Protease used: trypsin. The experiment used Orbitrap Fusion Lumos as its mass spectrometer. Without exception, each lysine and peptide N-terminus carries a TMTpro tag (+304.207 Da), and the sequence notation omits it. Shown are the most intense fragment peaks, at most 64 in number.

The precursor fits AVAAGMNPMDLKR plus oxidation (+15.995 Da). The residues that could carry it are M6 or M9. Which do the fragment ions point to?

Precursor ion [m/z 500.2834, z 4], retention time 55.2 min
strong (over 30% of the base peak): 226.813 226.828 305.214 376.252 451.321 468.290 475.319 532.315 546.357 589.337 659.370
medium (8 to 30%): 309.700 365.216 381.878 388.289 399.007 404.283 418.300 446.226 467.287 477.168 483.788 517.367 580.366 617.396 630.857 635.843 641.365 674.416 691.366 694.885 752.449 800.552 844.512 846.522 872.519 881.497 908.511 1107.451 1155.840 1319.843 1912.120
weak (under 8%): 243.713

The signal assigned to y5²⁺ at 483.788, y6²⁺ at 532.315 and y7²⁺ at 589.337 is compatible with M6 and not with M9. The modified residue is M6: AVAAGM(+15.99)NPMDLKR.

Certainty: 0.99
Peaks accounted for:
546.357  b3
532.315  y6²⁺
475.319  b2
376.252  b1
589.337  y7²⁺
305.214  whole tag
659.370  y9-CH4SO²⁺
674.416  b5
617.396  b4
483.788  y5²⁺
691.366  y9²⁺